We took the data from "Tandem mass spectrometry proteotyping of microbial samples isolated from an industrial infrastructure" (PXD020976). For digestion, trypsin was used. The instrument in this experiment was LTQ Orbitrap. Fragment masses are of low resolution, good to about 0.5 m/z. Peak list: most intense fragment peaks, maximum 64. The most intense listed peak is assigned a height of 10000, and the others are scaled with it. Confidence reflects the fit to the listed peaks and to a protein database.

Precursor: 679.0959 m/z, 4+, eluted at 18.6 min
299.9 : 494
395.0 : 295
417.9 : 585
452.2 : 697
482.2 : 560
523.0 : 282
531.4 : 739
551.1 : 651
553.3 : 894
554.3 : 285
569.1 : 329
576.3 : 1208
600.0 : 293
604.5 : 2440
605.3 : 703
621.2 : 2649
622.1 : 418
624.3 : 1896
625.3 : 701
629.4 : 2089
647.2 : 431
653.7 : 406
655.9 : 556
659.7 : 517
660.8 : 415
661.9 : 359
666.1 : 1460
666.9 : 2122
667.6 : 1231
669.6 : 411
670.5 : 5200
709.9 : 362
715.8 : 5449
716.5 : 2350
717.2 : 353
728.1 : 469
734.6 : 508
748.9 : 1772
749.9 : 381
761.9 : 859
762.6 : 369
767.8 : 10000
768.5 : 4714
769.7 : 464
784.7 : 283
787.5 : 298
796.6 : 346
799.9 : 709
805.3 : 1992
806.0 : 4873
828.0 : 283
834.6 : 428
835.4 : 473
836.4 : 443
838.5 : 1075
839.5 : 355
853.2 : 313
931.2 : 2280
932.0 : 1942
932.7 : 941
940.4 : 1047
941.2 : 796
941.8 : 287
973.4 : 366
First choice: EAVIGVFHPGDHGSTFGGNPLAAHIGR - 99%
Mods: none
Chemical formula: C121H181N37O35
Calculated mass: 2712.3521 Da
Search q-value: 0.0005
Observed mass: 2712.354 Da
Assigned peaks: 452.2 (b5-H2O), 482.2 (y4), 553.3 (y5), 554.3 (y5 M+1), 624.3 (y6), 625.3 (y6 M+1), 655.9 (y13^2), 666.9 (y20^3), 715.8 (y21^3), 716.5 (b7), 728.1 (y15^2), 748.9 (y22^3), 767.8 (y23^3), 796.6 (y16^2), 834.6 (y8), 838.5 (y25^3), 931.2 (y19^2), 940.4 (b19^2)